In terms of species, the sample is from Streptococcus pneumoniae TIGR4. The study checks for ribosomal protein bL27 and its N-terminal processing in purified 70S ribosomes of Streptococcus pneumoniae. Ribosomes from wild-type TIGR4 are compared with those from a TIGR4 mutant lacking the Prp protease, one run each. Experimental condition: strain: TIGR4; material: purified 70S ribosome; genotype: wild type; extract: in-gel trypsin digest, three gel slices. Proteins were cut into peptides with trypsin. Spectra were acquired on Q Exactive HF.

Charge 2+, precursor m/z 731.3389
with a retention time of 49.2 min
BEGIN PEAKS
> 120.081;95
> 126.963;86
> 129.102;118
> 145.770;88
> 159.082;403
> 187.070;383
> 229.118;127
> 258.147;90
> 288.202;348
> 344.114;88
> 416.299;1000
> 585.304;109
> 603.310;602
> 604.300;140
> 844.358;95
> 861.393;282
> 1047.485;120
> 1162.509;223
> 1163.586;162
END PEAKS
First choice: DALDSVENNDIEK - good
Mods: none | Molecular formula: C59H96N16O27 | Theoretical neutral mass: 1460.6631 Da | Precursor error: +0.1 ppm | Intensity explained: 31% | Bond coverage: 5 of 12 | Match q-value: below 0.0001 | Measured neutral mass: 1460.663 Da | Order not shown by the fragments: D1-A2, S5-V6, E7-N8, N9-K13
Fragment ions:
BEGIN PEAKS
> 120.081;95 unknown
> 126.963;86 unknown
> 129.102;118 y_1-H2O
> 145.770;88 unknown
> 159.082;403 unknown
> 187.070;383 b_2
> 229.118;127 unknown
> 258.147;90 y_2-H2O
> 288.202;348 unknown
> 344.114;88 int NND
> 416.299;1000 unknown
> 585.304;109 unknown
> 603.310;602 unknown
> 604.300;140 unknown
> 844.358;95 b_8
> 861.393;282 y_7
> 1047.485;120 y_9
> 1162.509;223 y_10
> 1163.586;162 unknown
END PEAKS